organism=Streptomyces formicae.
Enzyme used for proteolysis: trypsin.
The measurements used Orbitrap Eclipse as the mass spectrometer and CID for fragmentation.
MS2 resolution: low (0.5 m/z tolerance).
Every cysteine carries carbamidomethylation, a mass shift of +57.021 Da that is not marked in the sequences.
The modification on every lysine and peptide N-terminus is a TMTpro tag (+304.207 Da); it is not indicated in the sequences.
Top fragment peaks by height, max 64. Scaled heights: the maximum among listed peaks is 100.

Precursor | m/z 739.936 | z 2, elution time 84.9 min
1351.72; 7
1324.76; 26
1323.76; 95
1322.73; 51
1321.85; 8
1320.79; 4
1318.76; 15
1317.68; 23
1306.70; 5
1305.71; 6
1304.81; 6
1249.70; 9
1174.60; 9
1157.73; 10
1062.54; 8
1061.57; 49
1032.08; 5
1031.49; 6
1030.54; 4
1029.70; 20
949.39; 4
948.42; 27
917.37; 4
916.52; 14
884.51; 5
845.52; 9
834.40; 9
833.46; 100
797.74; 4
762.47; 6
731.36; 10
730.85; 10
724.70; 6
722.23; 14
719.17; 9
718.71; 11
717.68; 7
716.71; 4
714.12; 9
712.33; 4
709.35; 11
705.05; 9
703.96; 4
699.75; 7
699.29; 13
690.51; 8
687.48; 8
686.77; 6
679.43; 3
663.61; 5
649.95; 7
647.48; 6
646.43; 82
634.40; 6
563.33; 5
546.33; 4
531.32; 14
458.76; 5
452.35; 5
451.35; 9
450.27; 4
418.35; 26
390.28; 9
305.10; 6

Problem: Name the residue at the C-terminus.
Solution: R, that is, arginine.

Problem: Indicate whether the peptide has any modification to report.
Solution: No, nothing to report.

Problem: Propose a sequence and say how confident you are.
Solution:
1. LLDAQALQFR (0.99)

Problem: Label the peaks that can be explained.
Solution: 450.27 y3, 563.33 y4, 634.40 y5, 762.47 y6, 833.46 y7, 948.42 y8, 1061.57 y9, 418.35 b1, 646.43 b3, 845.52 b5, 916.52 b6, 1029.70 b7, 1157.73 b8, 1304.81 b9, 305.10 y2-NH3, 546.33 y4-NH3, 699.29 b4-H2O, 390.28 a1, 531.32 b2 or y9++, 730.85 prec-H2O++, 647.48 b3 iso1, 834.40 y7 iso1, 917.37 b6 iso1, 949.39 y8 iso1, 1030.54 b7 iso1, 1062.54 y9 iso1, 1305.71 b9 iso1

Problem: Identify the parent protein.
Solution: Branched-chain acyl-CoA dehydrogenase (KY5_7615, A0A291QME5), residues 278 to 287.

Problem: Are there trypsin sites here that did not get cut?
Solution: No, none.

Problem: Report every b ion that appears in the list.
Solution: b1, b3, b5, b6, b7, b8 and b9.

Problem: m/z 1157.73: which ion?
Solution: The peak at m/z 1157.73 is assigned to b8, which represents the first 8 residues (LLDAQALQ), charge 1+.